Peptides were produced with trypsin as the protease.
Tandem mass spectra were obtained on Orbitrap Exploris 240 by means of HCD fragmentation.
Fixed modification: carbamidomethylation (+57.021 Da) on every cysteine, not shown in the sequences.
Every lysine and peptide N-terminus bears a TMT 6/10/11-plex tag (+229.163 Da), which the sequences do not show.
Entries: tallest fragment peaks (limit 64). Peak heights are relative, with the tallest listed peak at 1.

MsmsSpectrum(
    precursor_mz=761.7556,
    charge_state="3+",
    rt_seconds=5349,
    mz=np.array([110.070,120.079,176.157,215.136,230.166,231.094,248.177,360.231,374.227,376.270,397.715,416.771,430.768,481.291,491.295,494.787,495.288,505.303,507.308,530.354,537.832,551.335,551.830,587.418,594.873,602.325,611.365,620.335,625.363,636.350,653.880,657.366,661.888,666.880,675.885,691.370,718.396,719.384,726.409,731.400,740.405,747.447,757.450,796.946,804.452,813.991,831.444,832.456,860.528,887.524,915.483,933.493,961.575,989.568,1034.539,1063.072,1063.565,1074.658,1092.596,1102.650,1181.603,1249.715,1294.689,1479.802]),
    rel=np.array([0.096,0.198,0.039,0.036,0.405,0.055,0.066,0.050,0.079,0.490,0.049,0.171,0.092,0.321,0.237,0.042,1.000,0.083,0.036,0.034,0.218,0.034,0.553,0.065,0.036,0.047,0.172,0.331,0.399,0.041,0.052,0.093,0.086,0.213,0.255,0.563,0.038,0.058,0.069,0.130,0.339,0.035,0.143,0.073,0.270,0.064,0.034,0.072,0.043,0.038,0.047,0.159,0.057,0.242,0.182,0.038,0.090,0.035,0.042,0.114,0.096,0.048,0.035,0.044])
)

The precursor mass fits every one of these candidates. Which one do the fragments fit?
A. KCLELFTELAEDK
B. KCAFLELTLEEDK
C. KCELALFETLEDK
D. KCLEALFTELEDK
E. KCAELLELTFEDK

A; KCLELFTELAEDK.

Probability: 99%
What each peak is: 495.29 b4++; 691.37 y4+; 551.83 b5++; 376.27 y1+; 230.17 tag ion; 625.36 b6++; 740.41 b8++; 620.34 y3+; 804.45 y5+; 675.89 b7++; 989.57 b4+; 491.30 y2+; 666.88 b7-H2O++; 120.08 imm. F; 1034.54 y7+; 933.49 y6+; 731.40 b8-H2O++; 1102.65 b5+; 1181.60 y8+; 430.77 b3++; 374.23 b2++; 796.95 b9++; 587.42 b1+; 961.58 a4+; 231.09 internal TE; 1249.72 b6+; 602.33 y3-H2O+; 915.48 y6-H2O+; 1479.80 b8+; 860.53 b3+; 1074.66 a5+; 747.45 b2+; 1294.69 y9+